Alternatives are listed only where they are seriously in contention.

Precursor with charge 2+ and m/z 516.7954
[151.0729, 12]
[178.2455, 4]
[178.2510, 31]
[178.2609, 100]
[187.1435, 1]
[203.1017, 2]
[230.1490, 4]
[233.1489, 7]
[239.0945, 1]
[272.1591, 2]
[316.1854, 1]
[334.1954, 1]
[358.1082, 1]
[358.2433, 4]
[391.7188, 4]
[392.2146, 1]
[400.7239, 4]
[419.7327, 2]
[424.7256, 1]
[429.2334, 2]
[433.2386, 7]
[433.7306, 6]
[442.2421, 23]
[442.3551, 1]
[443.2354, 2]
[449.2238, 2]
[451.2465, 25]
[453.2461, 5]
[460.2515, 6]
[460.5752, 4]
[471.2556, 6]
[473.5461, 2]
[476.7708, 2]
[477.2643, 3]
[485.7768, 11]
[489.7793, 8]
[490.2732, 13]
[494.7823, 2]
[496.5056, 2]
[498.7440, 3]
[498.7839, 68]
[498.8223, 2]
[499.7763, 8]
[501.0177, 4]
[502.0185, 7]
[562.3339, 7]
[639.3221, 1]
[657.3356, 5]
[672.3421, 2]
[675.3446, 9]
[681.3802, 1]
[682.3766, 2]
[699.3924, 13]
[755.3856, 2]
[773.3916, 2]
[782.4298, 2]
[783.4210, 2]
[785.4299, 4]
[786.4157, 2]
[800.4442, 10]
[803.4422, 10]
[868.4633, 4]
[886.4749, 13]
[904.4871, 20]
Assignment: KTKGFHTTI [99%]
Modified residues: none; Chemical formula: C47H77N13O13; Theoretical neutral mass: 1031.5764 Da; Matched intensity: 35%; Protein: Calponin-3 (CNN3, Q15417); Organism: Homo sapiens; Neutral mass: 1031.576 Da; Order not fixed by the main ion series: G4-F5
Peak assignments: 230.15 is b_2, 233.15 is y_2, 316.19 is y_3-H2O, 334.20 is y_3, 358.24 is b_3, 391.72 is b_7-H2O++, 392.21 is b_7-NH3++, 400.72 is b_7++, 442.24 is b_8-H2O++, 451.25 is b_8++, 453.25 is y_4-H2O, 471.26 is y_4, 562.33 is b_5, 657.34 is y_6-H2O, 675.34 is y_6, 681.38 is b_6-H2O, 699.39 is b_6, 782.43 is b_7-H2O, 783.42 is b_7-NH3, 785.43 is y_7-H2O, 786.42 is y_7-NH3, 800.44 is b_7, 803.44 is y_7, 886.47 is y_8-H2O, 904.49 is y_8

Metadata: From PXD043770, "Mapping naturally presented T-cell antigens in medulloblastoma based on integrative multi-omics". Organism of origin: Homo sapiens. Sample details: material: brain tumor tissue; clinical group: medulloblastoma; extract: HLA class I immunoprecipitation (W6/32). These peptides were analyzed without prior protease digestion. Precursors were fragmented using CID; instrument: Orbitrap Fusion Lumos.